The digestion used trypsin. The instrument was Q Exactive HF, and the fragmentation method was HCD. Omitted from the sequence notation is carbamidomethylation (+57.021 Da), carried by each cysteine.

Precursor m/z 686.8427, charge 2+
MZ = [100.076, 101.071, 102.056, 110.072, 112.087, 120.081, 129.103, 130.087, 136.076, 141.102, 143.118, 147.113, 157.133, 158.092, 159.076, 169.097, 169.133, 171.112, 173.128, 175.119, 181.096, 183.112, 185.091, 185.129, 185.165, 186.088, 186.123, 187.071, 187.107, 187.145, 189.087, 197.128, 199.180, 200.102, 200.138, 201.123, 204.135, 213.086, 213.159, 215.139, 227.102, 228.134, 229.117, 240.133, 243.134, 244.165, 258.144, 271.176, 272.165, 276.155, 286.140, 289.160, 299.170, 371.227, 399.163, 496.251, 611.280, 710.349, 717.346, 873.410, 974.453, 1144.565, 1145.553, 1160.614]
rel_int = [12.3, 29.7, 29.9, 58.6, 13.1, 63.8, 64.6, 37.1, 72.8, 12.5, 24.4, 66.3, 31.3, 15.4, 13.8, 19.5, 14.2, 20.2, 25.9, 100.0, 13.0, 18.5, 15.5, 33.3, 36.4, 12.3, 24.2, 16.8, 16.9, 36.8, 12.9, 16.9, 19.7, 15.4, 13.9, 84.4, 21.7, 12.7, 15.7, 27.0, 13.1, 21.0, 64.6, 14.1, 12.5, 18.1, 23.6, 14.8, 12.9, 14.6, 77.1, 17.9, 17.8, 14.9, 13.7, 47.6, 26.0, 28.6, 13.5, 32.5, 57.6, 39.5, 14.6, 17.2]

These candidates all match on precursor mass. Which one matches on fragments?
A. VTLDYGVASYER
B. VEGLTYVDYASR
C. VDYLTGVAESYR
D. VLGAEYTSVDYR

B: VEGLTYVDYASR.

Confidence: very strong
Assignments: 175.119 y(1) +R, 496.251 y(4) +YAS, 611.280 y(5) +D, 710.349 y(6) +V, 873.410 y(7) +Y, 974.453 y(8) +T, 1144.565 y(10) +GL, 229.117 b(2) +VE, 286.140 b(3) +G, 158.092 y(1)-NH3, 201.123 a(2), 258.144 a(3), 102.056 Imm-E, 112.087 Imm-R-NH3, 136.076 Imm-Y